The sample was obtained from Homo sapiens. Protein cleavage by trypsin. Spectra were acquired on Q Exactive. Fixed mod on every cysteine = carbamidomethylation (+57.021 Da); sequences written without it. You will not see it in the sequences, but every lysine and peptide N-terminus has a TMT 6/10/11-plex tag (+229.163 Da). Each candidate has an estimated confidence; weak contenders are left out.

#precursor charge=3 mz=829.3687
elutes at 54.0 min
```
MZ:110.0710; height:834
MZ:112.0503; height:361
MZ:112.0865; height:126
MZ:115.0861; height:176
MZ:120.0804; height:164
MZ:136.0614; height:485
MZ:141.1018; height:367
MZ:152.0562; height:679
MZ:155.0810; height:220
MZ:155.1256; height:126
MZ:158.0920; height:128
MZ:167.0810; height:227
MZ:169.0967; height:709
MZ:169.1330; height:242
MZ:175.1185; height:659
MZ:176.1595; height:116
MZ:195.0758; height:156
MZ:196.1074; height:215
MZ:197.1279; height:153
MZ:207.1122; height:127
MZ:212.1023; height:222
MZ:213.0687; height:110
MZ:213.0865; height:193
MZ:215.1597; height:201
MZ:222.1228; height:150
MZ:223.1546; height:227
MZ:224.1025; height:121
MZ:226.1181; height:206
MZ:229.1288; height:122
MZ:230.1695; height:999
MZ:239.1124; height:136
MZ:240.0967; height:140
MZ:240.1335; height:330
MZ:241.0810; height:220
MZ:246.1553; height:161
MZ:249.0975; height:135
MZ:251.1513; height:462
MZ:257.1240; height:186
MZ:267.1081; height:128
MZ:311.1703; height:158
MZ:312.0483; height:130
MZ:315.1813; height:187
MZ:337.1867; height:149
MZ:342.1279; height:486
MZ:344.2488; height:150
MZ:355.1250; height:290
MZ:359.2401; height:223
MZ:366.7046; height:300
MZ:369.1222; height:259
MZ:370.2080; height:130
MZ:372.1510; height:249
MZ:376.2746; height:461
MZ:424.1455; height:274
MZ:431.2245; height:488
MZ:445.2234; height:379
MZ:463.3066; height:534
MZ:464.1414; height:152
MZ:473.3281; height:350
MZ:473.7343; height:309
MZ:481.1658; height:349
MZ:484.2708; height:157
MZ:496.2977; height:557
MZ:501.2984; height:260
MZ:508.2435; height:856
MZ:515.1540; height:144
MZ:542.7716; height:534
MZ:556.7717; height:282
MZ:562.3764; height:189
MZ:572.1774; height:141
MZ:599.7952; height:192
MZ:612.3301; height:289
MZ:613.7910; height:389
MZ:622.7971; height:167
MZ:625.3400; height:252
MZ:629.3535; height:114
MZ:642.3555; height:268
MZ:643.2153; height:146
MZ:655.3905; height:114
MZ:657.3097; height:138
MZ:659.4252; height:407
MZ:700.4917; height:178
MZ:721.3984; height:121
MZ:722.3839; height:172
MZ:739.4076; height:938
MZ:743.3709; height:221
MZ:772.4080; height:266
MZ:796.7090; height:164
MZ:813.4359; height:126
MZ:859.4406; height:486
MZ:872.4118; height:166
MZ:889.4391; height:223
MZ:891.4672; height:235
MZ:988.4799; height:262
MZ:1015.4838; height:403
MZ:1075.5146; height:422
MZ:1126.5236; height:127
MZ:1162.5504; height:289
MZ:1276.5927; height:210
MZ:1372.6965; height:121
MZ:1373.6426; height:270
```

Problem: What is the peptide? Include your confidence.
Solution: RDQMEGS[Phospho]PNSSESFEHIAR
Certainty: 99%

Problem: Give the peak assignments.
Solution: {"y1": 175.1185, "y2": 246.1553, "y3": 359.2401, "y4": 496.2977, "y5": 625.3400, "y6": 772.4080, "y7": 859.4406, "y8": 988.4799, "y9": 1075.5146, "y10": 1162.5504, "y11": 1276.5927, "y12": 1373.6426, "b2": 501.2984, "b2 2+": 251.1513, "b3": 629.3535, "b3 2+": 315.1813, "b5": 889.4391, "b5 2+": 445.2234, "b6 2+": 473.7343, "y1-NH3": 158.0920, "y2-NH3": 229.1288, "b2-NH3": 484.2708, "b3-NH3": 612.3301, "b4-NH3": 743.3709, "b5-NH3": 872.4118, "b7-H3PO4": 1015.4838, "b7-H3PO4 2+": 508.2435, "b8-H3PO4 2+": 556.7717, "b9-H3PO4 2+": 613.7910, "b10-H3PO4 2+": 657.3097, "parent-H3PO4 3+": 796.7090, "immonium H": 110.0710, "immonium R-NH3": 112.0865, "immonium F": 120.0804, "whole tag": 230.1695}

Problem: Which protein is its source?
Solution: Protein PRRC2C (PRRC2C, Q9Y520), residues 773 to 791.

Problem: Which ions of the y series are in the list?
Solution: y1, y2, y3, y4, y5, y6, y7, y8, y9, y10, y11 and y12.

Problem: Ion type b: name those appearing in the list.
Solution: b2, b3, b5 and b6.

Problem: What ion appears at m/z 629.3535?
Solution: Assignment for m/z 629.3535: b3, i.e. the first 3 residues (RDQ), charge 1+.